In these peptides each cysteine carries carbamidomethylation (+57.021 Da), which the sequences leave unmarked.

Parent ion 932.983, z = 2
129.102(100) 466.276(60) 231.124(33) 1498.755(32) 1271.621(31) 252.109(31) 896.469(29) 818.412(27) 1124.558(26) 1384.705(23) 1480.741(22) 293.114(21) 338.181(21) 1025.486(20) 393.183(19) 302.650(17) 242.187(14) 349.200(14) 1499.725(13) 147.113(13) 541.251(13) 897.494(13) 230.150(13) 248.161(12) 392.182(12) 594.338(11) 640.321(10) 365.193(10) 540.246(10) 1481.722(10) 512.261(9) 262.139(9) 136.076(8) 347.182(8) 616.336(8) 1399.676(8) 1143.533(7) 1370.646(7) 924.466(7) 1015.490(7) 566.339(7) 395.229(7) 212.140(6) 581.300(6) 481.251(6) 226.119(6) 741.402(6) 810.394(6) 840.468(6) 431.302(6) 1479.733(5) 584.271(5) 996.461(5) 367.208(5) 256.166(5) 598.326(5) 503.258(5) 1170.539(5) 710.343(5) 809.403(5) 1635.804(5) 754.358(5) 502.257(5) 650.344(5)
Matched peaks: 147.11 = y1 +K, 466.28 = y3 +YR, 581.30 = y4 +D, 710.34 = y5 +E, 809.40 = y6 +V, 1025.49 = y8 +ES, 1124.56 = y9 +V, 1271.62 = y10 +F, 1384.71 = y11 +L, 1498.76 = y12 +N, 1635.80 = y13 +H, 818.41 = y13(2+), 230.15 = b2 +TK, 367.21 = b3 +H, 481.25 = b4 +N, 594.34 = b5 +L, 741.40 = b6 +F, 840.47 = b7 +V, 1399.68 = b12, 129.10 = y1-H2O, 1480.74 = y12-H2O, 1481.72 = y12-NH3, 212.14 = b2-H2O, 349.20 = b3-H2O, 566.34 = a5, 924.47 = p-NH3(2+), 252.11 = internal HN, 365.19 = internal HNL, 512.26 = internal HNLF, 136.08 = imm. Y
Call: TKHNLFVESVEDYRK - 99%
Matched intensity: 60% | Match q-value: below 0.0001 | From protein: T-complex protein 1 subunit epsilon (EmuJ_000717700, A0A068Y534) | Neutral mass: 1863.951 Da | Residues whose order the peaks leave open: T1-K2, E8-S9, Y13-R14

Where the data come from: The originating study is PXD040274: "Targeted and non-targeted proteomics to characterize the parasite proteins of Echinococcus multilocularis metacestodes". Biological source: Echinococcus multilocularis. Recorded for this sample: material: metacestode vesicle tissue; method: nanoLC C18, Q Exactive, data-dependent label-free. Enzyme used for proteolysis: trypsin. The method of fragmentation was HCD.